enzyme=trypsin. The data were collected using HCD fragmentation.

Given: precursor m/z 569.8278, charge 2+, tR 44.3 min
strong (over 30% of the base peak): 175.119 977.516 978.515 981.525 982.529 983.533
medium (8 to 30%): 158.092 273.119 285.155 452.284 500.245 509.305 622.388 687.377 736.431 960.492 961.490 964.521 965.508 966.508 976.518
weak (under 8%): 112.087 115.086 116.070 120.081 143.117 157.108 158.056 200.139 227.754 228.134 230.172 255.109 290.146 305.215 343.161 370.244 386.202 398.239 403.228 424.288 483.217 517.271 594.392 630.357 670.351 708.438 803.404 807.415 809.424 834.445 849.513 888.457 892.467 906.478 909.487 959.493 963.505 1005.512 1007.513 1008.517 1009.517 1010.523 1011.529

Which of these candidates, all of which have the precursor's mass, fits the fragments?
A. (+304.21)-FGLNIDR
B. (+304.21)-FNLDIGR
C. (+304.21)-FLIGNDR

Best fit: A
Totals of matched b and y ions: 11 for A, 3 for B and 5 for C.

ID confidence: probable
Fragment annotation: {"112.087": "imm R-NH3", "120.081": "imm F", "157.108": "y1-H2O", "158.092": "y1-NH3", "175.119": "y1", "273.119": "y2-NH3", "285.155": "int GLN", "290.146": "y2", "305.215": "cleaved tag", "343.161": "int NID", "386.202": "y3-NH3", "398.239": "int GLNI", "403.228": "y3", "424.288": "a1", "452.284": "b1", "500.245": "y4-NH3", "509.305": "b2", "517.271": "y4", "594.392": "a3", "622.388": "b3", "630.357": "y5", "670.351": "y6-NH3", "687.377": "y6", "708.438": "a4", "736.431": "b4", "849.513": "b5"}